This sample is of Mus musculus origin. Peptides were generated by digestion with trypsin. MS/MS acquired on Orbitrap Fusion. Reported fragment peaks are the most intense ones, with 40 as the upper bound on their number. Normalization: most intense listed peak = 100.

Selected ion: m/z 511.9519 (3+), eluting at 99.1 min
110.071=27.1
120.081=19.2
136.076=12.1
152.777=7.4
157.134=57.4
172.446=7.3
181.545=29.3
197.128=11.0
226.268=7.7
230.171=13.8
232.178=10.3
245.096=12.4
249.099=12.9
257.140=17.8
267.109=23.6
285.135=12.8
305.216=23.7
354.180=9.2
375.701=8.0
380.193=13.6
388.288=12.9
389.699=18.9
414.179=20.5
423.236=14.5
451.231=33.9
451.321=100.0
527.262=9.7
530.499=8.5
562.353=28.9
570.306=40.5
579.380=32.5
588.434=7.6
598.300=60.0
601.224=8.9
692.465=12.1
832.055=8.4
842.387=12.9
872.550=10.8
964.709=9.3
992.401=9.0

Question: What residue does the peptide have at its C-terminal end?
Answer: Lysine, K.

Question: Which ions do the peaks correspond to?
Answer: y1 +K(tmtpro) = 451.321; y2 +Q = 579.380; y3 +L = 692.465; b4 = 451.231; b5 +F = 598.300; b7 +PM(ox) = 842.387; y2-17 = 562.353; y5-64 = 872.550; a2 = 157.134; a4 = 423.236; a5 = 570.306; internal PM(ox) = 245.096; internal EH-18 = 249.099; internal HF-28 = 257.140; internal EH = 267.109; internal HF = 285.135; internal LEH = 380.193; internal EHF = 414.179; internal LEHF = 527.262; Imm-H = 110.071; Imm-F = 120.081; tag ion = 305.216

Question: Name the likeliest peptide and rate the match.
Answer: ALEHFPM(ox)LQK(tmtpro), probability 0.98

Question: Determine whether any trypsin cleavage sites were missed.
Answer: Count: 0.

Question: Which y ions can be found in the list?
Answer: y1, y2 and y3.

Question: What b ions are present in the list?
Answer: b4, b5 and b7.